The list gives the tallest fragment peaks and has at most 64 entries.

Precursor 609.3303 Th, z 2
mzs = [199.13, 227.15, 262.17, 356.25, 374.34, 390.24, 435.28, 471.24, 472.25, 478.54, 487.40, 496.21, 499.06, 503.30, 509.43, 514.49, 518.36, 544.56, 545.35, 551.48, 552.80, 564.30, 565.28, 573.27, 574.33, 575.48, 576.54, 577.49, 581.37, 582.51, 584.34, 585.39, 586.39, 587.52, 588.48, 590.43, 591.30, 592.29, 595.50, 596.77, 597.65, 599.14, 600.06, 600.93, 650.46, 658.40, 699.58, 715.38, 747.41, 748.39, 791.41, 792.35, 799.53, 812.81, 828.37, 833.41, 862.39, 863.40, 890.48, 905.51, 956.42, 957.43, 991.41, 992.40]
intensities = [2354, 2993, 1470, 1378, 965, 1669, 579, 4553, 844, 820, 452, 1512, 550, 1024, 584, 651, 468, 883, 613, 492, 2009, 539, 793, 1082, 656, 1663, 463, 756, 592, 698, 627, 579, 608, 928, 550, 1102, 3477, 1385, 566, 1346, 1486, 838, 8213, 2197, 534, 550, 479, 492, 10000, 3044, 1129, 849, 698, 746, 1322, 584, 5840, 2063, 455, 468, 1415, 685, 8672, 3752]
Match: LLEDPFLQSR (prob. 0.99)
Chemical formula: C55H88N14O17
Error: +0.7 ppm
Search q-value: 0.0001
Source protein: Protein NLRC3 (CGI_10012965, K1QP67)
Protein positions: 242-251
Protein's organism: Magallana gigas
Observed mass: 1216.646 Da
Residues whose order the peaks leave open: S9-R10
Labelled peaks: 747.41 (y6), 991.41 (y8), 600.06 (parent-H2O^2+), 862.39 (y7), 471.24 (b4), 992.40 (y8 isotope), 748.39 (y6 isotope), 227.15 (b2), 199.13 (a2), 863.40 (y7 isotope), 552.80 (y9^2+), 390.24 (y3), 496.21 (y8^2+), 262.17 (y2), 956.42 (b8), 356.25 (b3), 828.37 (b7), 503.30 (y4), 374.34 (y6^2+), 472.25 (b4 isotope), 957.43 (b8 isotope), 650.46 (y5), 715.38 (b6)

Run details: Derived from Magallana gigas. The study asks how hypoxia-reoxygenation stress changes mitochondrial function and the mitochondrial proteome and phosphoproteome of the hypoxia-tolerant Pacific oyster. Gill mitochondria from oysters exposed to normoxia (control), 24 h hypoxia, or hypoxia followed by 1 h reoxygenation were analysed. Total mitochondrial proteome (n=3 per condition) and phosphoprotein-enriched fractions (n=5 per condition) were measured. The sample: material: gill mitochondria; extract: phosphoprotein-enriched mitochondrial proteins. The peptides come from proteins digested with trypsin. Fragment m/z values are accurate only to about 0.5.